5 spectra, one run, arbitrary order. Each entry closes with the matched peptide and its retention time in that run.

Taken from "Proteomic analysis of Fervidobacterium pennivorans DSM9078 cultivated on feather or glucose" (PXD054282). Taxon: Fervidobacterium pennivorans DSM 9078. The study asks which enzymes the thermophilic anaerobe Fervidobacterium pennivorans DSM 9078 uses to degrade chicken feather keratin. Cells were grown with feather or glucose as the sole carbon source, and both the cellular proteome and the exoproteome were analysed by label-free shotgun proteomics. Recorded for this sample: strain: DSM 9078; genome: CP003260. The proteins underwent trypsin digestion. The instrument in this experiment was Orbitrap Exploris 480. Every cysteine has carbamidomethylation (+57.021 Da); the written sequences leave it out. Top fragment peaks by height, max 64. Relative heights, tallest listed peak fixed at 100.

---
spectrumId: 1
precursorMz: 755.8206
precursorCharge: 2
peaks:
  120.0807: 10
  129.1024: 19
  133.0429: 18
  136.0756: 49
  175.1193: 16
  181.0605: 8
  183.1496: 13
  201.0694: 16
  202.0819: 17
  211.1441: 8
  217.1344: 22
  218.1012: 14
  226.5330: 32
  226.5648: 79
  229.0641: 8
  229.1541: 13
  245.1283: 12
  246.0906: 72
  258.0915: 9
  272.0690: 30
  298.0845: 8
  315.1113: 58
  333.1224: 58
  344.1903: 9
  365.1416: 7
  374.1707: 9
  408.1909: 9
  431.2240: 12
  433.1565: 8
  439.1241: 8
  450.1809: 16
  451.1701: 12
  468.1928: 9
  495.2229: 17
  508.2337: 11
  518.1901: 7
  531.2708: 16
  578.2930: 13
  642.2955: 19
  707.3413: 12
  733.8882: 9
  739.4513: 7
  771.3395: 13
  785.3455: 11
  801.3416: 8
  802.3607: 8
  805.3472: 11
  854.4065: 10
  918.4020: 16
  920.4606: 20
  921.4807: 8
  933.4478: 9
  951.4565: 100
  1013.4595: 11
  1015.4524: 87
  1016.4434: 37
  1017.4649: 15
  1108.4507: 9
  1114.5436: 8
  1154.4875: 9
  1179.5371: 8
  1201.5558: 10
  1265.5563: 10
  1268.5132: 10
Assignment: MNSYPFEFSGGM(ox)K
Estimated confidence: secure
Explained peaks: 120.0807 = imm F | 129.1024 = y1-H2O | 136.0756 = imm Y | 202.0819 = SGG internal | 229.0641 = b2-NH3 | 246.0906 = b2 | 315.1113 = b3-H2O | 333.1224 = b3 | 344.1903 = y4-CH4SO | 374.1707 = PFE internal | 408.1909 = y4 | 431.2240 = y5-CH4SO | 495.2229 = y5 | 508.2337 = y9²⁺ | 578.2930 = y6-CH4SO | 642.2955 = y6 | 771.3395 = y7 | 854.4065 = y8-CH4SO | 918.4020 = y8 | 951.4565 = y9-CH4SO | 1015.4524 = y9 | 1201.5558 = y11-CH4SO | 1265.5563 = y11
Retention time: 64.1 min

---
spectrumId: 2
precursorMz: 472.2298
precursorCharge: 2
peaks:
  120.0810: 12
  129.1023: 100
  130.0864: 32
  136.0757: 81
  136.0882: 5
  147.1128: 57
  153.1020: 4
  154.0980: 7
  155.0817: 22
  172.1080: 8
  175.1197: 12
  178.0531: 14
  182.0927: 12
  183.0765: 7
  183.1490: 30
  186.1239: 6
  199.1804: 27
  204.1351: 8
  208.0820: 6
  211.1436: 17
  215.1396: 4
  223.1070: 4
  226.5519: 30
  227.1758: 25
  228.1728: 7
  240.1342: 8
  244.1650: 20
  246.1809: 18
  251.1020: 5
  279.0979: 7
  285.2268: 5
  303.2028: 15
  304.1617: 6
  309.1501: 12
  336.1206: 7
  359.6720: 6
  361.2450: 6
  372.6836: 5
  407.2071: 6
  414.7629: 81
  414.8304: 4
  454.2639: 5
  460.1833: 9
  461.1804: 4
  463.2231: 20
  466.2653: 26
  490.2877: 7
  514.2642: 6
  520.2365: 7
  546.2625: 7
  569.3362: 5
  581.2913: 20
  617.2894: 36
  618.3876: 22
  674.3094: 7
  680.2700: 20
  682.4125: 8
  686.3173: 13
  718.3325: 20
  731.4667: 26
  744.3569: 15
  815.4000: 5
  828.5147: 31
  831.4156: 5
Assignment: QAYDYGVK
Estimated confidence: secure
Explained peaks: 129.1023 = y1-H2O | 130.0864 = y1-NH3 | 136.0757 = imm Y | 147.1128 = y1 | 172.1080 = a2 | 182.0927 = b2-H2O | 183.0765 = b2-NH3 | 228.1728 = y2-H2O | 246.1809 = y2 | 303.2028 = y3 | 336.1206 = DYG internal | 372.6836 = y6²⁺ | 460.1833 = b4-H2O | 463.2231 = prec-H2O²⁺ | 466.2653 = y4 | 581.2913 = y5 | 680.2700 = b6-H2O | 744.3569 = y6 | 815.4000 = y7
Probably co-isolated: IPLKETLK, charge 2, m/z 471.31; its peaks: 211.1436 = b2 | 361.2450 = y3 | 490.2877 = y4 | 682.4125 = b6 | 731.4667 = y6 | 828.5147 = y7
Retention time: 25.7 min

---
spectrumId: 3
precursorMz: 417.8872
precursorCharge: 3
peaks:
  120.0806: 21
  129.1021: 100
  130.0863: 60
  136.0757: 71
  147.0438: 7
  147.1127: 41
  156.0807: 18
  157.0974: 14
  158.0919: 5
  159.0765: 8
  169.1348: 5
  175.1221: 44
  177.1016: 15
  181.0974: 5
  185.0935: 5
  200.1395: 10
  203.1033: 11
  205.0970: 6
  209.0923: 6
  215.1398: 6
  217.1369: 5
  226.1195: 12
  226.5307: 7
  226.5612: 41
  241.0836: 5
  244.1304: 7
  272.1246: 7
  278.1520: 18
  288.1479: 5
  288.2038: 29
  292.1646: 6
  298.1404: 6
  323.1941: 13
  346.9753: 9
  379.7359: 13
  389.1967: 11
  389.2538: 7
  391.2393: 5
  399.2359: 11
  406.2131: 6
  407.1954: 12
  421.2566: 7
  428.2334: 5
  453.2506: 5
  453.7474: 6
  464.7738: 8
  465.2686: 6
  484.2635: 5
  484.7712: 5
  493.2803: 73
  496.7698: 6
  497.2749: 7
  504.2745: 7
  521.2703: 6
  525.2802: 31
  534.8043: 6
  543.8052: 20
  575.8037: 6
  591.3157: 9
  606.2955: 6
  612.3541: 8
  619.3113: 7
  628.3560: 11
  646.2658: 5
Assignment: TTGSM(ox)IGGSLRR
Estimated confidence: secure
Explained peaks: 158.0919 = y1-NH3 | 175.1221 = y1 | 185.0935 = b2-H2O | 203.1033 = b2 | 323.1941 = y6²⁺ | 379.7359 = y7²⁺ | 421.2566 = y8-CH4SO²⁺ | 453.2506 = y8²⁺ | 464.7738 = y9-CH4SO²⁺ | 493.2803 = y10-CH4SO²⁺ | 496.7698 = y9²⁺ | 497.2749 = y9²⁺+i | 525.2802 = y10²⁺ | 543.8052 = y11-CH4SO²⁺ | 575.8037 = y11²⁺ | 628.3560 = y6-NH3
Retention time: 19.6 min

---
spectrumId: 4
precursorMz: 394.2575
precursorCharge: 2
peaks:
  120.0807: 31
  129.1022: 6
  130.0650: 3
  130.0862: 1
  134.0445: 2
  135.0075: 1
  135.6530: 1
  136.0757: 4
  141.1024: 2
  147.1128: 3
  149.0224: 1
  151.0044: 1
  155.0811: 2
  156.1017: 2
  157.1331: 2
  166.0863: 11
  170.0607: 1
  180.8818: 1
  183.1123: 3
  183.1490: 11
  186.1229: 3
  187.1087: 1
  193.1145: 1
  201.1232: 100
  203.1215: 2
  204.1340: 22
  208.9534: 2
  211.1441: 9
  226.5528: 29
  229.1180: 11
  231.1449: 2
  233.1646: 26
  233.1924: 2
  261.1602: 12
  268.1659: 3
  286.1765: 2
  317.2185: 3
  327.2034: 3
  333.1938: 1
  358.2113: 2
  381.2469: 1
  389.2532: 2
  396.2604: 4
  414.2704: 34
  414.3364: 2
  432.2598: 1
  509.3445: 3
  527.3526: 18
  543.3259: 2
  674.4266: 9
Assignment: IFLPIGK
Estimated confidence: secure
Explained peaks: 120.0807 = imm F | 129.1022 = y1-H2O | 130.0862 = y1-NH3 | 147.1128 = y1 | 186.1229 = y2-H2O | 187.1087 = y2-NH3 | 204.1340 = y2 | 233.1646 = a2 | 261.1602 = b2 | 268.1659 = PIG internal | 317.2185 = y3 | 358.2113 = FLP internal | 381.2469 = LPIG internal | 396.2604 = y4-H2O | 414.2704 = y4 | 527.3526 = y5 | 674.4266 = y6
Retention time: 65.5 min

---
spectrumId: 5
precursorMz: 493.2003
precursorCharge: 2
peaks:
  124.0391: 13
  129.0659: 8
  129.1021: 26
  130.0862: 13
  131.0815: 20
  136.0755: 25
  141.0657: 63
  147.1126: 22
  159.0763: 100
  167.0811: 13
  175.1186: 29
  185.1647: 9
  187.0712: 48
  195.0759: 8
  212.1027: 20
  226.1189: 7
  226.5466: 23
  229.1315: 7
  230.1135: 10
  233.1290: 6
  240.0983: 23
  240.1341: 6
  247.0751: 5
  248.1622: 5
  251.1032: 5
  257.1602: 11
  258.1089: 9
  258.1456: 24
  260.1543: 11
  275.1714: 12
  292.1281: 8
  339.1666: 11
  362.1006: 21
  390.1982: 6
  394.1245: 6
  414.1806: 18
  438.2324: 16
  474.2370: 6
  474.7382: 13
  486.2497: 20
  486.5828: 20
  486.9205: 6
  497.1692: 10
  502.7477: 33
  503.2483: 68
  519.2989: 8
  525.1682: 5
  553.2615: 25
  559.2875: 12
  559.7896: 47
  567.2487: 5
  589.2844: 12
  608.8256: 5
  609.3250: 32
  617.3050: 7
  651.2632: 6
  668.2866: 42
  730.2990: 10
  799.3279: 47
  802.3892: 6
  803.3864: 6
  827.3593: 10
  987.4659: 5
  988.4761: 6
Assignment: GEMDDYQK
Estimated confidence: secure
Explained peaks: 129.1021 = y1-H2O | 130.0862 = y1-NH3 | 136.0755 = imm Y | 147.1126 = y1 | 159.0763 = a2 | 187.0712 = b2 | 257.1602 = y2-H2O | 258.1456 = y2-NH3 | 275.1714 = y2 | 362.1006 = MDD internal | 394.1245 = DDY internal | 438.2324 = y3 | 525.1682 = MDDY internal | 553.2615 = y4 | 651.2632 = y5-NH3 | 668.2866 = y5 | 799.3279 = y6
Retention time: 18.3 min